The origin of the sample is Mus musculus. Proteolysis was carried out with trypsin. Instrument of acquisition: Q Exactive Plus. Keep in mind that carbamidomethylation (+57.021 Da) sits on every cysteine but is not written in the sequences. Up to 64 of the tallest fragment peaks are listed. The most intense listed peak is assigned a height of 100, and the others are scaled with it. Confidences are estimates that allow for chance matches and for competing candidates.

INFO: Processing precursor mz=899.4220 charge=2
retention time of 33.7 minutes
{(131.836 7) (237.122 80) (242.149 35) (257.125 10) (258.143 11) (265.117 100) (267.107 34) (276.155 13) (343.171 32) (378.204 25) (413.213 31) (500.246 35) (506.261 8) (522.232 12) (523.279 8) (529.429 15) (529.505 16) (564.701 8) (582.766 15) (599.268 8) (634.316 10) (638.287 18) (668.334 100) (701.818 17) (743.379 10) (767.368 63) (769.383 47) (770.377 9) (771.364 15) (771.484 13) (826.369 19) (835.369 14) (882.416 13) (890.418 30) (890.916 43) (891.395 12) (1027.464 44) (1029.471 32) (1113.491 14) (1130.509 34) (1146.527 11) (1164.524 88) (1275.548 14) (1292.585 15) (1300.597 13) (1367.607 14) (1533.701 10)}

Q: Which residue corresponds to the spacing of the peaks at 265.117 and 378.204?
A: Between the peaks lies a gap of 113.087, matching leucine or isoleucine (L/I), for which the residue mass is 113.084.

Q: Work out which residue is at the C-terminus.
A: K = lysine.

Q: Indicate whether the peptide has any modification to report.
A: Nope.

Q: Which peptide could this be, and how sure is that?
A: TYLQQHEETPASHEK
Confidence: 99%

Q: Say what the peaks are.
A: 276.16 y2 | 413.21 y3 | 500.25 y4 | 668.33 y6 | 769.38 y7 | 1027.46 y9 | 1164.52 y10 | 582.77 y10++ | 1292.59 y11 | 767.37 y13++ | 265.12 b2 | 378.20 b3 | 506.26 b4 | 634.32 b5 | 1029.47 b8 | 1130.51 b9 | 826.37 b14++ | 258.14 y2-H2O | 1275.55 y11-NH3 | 638.29 y11-NH3++ | 701.82 y12-H2O++ | 882.42 b7-H2O | 1113.49 b9-NH3 | 1367.61 b12-H2O | 237.12 a2 | 890.42 parent-H2O++ | 890.92 parent-NH3++ | 242.15 internal LQ | 257.13 internal QQ | 267.11 internal HE | 522.23 internal PASHE